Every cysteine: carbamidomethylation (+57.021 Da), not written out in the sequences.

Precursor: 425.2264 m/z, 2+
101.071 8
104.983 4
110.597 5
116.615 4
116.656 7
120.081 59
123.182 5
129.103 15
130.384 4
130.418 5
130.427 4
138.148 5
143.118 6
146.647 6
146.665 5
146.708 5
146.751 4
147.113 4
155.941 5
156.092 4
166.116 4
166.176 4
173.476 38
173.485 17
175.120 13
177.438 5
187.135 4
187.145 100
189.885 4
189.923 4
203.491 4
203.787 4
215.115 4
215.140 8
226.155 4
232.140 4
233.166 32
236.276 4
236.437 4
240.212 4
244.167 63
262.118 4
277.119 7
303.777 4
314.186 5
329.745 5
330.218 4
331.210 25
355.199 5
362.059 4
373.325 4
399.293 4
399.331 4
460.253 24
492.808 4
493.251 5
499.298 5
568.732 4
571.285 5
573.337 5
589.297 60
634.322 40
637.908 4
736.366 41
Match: LFEEVGR (confidence 99%)
PTMs: none | Molecular formula: C38H60N10O12 | Mass error: -1.1 ppm | Backbone bonds with an ion: 6 of 6 | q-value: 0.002 | Precursor neutral mass: 848.438 Da | Order taken from the database: none
Annotation:
ion	m/z
y5	589.30
immonium F	120.08
y6	736.37
a2	233.17
y3	331.21
y4	460.25
y1	175.12
y5-H2O	571.29
y3-NH3	314.19
y2-NH3	215.12
y2	232.14

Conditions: In terms of species, the sample is from Nitratidesulfovibrio vulgaris str. Hildenborough. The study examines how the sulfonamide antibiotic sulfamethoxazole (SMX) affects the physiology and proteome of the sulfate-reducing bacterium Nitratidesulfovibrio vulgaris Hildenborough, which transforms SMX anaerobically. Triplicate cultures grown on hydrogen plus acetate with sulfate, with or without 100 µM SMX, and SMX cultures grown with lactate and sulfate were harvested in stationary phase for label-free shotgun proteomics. Experimental condition: strain: Hildenborough DSM 644; material: whole cell pellet; treatment: no sulfamethoxazole; dose: 0 µM; medium: hydrogen, acetate, sulfate; time: day 31, late stationary phase; extract: tryptic digest of crude extract. Protease: trypsin. For these measurements the instrument was Orbitrap Fusion and fragmentation was done by HCD.